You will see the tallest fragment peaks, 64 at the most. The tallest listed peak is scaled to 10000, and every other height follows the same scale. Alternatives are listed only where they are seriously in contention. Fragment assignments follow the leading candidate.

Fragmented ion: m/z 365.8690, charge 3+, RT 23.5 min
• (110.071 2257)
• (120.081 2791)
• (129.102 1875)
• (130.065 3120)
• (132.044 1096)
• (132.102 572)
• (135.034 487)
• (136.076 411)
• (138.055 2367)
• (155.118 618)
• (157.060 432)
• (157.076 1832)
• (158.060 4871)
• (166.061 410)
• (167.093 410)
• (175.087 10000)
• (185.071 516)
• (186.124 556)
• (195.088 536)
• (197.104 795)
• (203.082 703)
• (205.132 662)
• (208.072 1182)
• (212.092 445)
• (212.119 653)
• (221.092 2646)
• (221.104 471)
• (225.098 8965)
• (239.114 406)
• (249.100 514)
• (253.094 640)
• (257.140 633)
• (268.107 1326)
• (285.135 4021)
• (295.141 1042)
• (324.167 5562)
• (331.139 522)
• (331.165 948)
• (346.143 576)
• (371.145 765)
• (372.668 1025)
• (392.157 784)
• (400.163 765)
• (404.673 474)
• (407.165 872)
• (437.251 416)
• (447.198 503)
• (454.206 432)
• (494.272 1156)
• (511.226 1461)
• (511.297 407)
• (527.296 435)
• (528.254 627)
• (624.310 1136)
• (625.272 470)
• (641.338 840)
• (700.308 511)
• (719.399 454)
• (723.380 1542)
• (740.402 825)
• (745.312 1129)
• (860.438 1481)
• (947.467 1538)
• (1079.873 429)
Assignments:
225.098	b2
324.167	b3
110.071	immonium H
947.467	b10-NH3
494.272	b5
197.104	a2
132.102	y1
437.251	b4
Candidate peptides:
1) SHVIGKGGNNI (secure)
Mods: none
Molecular formula: C46H78N16O15
Precursor mass error: +1.7 ppm
Order not fixed by the main ion series: S1-H2, K6-N10

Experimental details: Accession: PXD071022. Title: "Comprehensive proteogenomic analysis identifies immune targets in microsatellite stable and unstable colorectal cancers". Organism(s): Homo sapiens. Experimental condition: material: primary tumor tissue (colon); clinical group: colorectal adenocarcinoma; extract: HLA class I peptides (W6/32 immunoprecipitation). The experiment did not involve protease digestion of the sample. The instrument was Orbitrap Ascend.